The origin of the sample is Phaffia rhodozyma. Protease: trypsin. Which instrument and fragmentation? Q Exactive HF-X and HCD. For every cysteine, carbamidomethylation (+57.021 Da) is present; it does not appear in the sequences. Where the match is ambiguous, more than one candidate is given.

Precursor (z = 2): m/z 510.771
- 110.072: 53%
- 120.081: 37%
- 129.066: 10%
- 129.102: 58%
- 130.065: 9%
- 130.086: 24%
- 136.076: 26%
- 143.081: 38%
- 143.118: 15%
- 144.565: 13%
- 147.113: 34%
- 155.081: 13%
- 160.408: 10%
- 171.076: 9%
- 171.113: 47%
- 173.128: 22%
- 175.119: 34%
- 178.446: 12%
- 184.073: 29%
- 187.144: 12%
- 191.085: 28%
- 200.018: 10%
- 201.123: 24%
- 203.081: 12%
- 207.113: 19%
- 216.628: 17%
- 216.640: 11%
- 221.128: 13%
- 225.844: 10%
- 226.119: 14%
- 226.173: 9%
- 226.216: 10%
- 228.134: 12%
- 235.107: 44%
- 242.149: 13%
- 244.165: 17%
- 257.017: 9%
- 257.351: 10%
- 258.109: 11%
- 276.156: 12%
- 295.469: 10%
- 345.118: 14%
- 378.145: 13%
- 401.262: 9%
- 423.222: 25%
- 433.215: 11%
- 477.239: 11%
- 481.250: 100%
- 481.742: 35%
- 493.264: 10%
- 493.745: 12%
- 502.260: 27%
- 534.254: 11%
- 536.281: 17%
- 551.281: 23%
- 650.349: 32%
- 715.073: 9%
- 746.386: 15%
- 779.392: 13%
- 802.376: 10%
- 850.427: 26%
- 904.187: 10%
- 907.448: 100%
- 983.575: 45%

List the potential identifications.
IGAEVQFEK
Conf.: 99%

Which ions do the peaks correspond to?
- 120.081: imm. F
- 129.102: y1-H2O
- 130.086: y1-NH3
- 143.118: a2
- 147.113: y1
- 171.113: b2
- 242.149: b3
- 258.109: internal-GAE
- 276.156: y2
- 423.222: y3
- 502.260: prec-NH3^2
- 534.254: y4-NH3
- 551.281: y4
- 650.349: y5
- 779.392: y6
- 850.427: y7
- 907.448: y8

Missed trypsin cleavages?
None.

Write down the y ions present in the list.
y1, y2, y3, y4, y5, y6, y7 and y8.

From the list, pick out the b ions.
b2 and b3.

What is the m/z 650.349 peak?
Assignment for m/z 650.349: y5, i.e. the last 5 residues (VQFEK), charge 1+.